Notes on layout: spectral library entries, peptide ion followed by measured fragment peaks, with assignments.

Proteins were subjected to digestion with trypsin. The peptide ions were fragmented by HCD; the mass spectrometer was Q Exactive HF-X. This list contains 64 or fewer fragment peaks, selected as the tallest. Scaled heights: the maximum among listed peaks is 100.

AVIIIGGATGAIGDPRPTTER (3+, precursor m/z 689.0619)
104.0546[3%]
120.0825[17%]
129.1041[8%]
136.0774[38%]
143.1197[10%] [a2]
147.1144[6%]
171.1150[22%] [b2]
175.1213[7%] [y1]
187.1463[3%]
199.1828[13%] [int II-28]
200.1419[10%]
212.1046[3%]
227.1783[9%] [int II]
228.1368[4%] [int IGG]
239.1785[8%]
283.1478[31%]
284.2005[58%] [b3]
300.9238[6%]
309.1851[16%]
311.1423[6%]
325.1929[3%]
341.2221[4%] [int IIGG]
369.2898[9%] [a4]
397.2856[30%] [b4]
415.2000[3%]
428.7409[100%] [y7^2]
454.3067[3%]
462.2388[4%]
484.5997[3%]
510.3719[4%] [b5]
515.2556[3%]
528.2829[4%]
593.2824[4%]
603.3180[3%] [y5]
621.3317[7%]
635.3378[5%] [y12^2]
641.3705[3%]
679.8812[3%]
680.3826[3%]
682.3486[4%]
685.8633[4%] [y13^2]
700.3402[13%]
721.3804[4%] [y14^2]
726.3895[9%]
732.3986[3%]
749.8918[14%] [y15^2]
760.9087[7%]
769.9049[4%]
778.4048[68%] [y16^2]
813.4221[15%]
817.4501[5%]
834.9490[41%] [y17^2]
837.3554[3%]
839.4481[5%] [y7-17]
856.4744[44%] [y7]
891.4885[15%] [y18^2]
926.5006[4%]
928.4567[10%]
936.4647[7%]
948.0286[4%] [y19^2]
952.3914[5%]
1067.4126[26%]
1149.6018[7%]
1214.4875[7%]
Chance of being right: 99%